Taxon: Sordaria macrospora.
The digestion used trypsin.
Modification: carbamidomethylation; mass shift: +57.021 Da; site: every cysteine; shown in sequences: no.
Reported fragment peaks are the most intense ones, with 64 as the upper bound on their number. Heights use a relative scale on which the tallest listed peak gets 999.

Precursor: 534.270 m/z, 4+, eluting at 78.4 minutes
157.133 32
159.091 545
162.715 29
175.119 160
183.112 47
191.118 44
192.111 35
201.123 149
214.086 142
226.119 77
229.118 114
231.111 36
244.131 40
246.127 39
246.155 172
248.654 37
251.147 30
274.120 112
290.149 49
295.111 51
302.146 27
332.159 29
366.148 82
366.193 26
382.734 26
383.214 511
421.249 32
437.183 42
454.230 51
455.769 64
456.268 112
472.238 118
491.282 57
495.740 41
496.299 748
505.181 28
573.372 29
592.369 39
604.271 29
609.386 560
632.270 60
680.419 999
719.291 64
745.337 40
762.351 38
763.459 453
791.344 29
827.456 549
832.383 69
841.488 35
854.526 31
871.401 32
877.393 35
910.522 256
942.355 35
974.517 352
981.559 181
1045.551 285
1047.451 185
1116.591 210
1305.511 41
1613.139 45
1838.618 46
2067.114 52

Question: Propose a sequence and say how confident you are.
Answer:
#1 IDDKLCSWAAFM[Oxidation]ALLHAR	99%

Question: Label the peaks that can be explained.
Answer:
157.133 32 ?
159.091 545 immonium W
162.715 29 ?
175.119 160 y1
183.112 47 ?
191.118 44 ?
192.111 35 y3 2+
201.123 149 a2
214.086 142 ?
226.119 77 ?
229.118 114 b2
231.111 36 ?
244.131 40 internal DK
246.127 39 internal LC-CO
246.155 172 y2
248.654 37 y4 2+
251.147 30 internal LH
274.120 112 internal LC
290.149 49 internal AAF
295.111 51 internal FM[Oxidation]
302.146 27 ?
332.159 29 ?
366.148 82 internal AFM[Oxidation]
366.193 26 y3-NH3
382.734 26 ?
383.214 511 y3
421.249 32 ?
437.183 42 internal AAFM[Oxidation]
454.230 51 b4-H2O
455.769 64 ?
456.268 112 ?
472.238 118 b4
491.282 57 ?
495.740 41 ?
496.299 748 y4
505.181 28 ?
573.372 29 ?
592.369 39 ?
604.271 29 ?
609.386 560 y5
632.270 60 ?
680.419 999 y6
719.291 64 ?
745.337 40 ?
762.351 38 ?
763.459 453 y7-CH4SO
791.344 29 ?
827.456 549 y7
832.383 69 b7
841.488 35 ?
854.526 31 ?
871.401 32 ?
877.393 35 ?
910.522 256 y8-CH4SO
942.355 35 ?
974.517 352 y8
981.559 181 y9-CH4SO
1045.551 285 y9
1047.451 185 ?
1116.591 210 y10
1305.511 41 ?
1613.139 45 ?
1838.618 46 ?
2067.114 52 ?

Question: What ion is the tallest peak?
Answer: The ion at m/z 680.419 is y6, corresponding to the last 6 residues (ALLHAR), charge 1+.

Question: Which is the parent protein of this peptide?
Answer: Vacuolar aminopeptidase 1 (SMACR_04402, A0A8S8ZKZ4), residues 313 to 330.

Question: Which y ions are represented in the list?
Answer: y1, y2, y3, y4, y5, y6, y7, y8, y9 and y10.